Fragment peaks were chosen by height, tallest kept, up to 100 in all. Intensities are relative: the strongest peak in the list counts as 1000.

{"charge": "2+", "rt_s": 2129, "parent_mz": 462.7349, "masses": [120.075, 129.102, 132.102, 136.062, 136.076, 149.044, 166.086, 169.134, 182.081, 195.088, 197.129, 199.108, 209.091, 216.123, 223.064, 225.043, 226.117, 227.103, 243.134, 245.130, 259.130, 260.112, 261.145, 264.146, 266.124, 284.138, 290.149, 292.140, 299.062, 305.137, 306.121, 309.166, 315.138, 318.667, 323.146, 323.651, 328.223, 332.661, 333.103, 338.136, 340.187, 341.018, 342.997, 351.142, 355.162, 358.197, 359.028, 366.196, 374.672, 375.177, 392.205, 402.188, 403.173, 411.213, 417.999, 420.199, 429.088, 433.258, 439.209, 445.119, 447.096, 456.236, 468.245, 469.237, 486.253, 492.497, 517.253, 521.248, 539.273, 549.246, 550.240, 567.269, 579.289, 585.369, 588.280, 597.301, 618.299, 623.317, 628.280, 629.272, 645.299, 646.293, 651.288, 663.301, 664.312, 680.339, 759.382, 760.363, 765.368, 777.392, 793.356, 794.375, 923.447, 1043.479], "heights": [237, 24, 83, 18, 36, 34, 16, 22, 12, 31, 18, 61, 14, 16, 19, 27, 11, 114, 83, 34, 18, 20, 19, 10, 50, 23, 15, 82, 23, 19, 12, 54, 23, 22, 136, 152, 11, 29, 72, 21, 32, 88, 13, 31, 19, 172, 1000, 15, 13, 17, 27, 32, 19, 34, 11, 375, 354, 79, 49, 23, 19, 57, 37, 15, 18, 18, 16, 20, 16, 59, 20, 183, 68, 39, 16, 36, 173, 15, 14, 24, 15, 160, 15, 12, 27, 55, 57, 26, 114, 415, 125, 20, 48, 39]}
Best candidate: FPGHQPEL
Confidence: confident, 99%
Also possible: n/a
PTMs: none | Formula: C43H61N11O12 | Precursor mass error: +5.5 ppm | Explained intensity: 41% | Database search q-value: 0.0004 | Protein: Cilia- and flagella-associated protein 68 (CFAP68, Q9H5F2) | Organism: Homo sapiens | Stretches of unproven order: none
Matched peaks:
- y1, 132.10
- y2-H2O, 243.13
- b2, 245.13
- y2, 261.15
- b5^2, 284.14
- internal-PGH, 292.14
- internal-GHQ, 323.15
- b6^2, 332.66
- y3-H2O, 340.19
- internal-QPE, 355.16
- y3, 358.20
- a4, 411.21
- internal-PGHQ, 420.20
- b4, 439.21
- y4-H2O, 468.25
- y4-NH3, 469.24
- y4, 486.25
- internal-PGHQP, 517.25
- a5, 539.27
- b5-NH3, 550.24
- b5, 567.27
- y5, 623.32
- internal-PGHQPE, 646.29
- y6-NH3, 663.30
- b6, 664.31
- y6, 680.34
- y7-H2O, 759.38
- y7-NH3, 760.36
- a7, 765.37
- y7, 777.39
- b7, 793.36

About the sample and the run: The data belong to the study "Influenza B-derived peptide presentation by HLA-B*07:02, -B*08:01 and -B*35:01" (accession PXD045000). The material is from Homo sapiens. Experimental condition: strain: C1R.B*35:01; material: B-lymphoblastoid cells; genotype: transfected with HLA-B*35:01; treatment: uninfected; extract: HLA class I peptides immunopurified with W6/32 antibody; fraction: pool 5. Digestion protocol: none (no protease). Instrument = Q Exactive.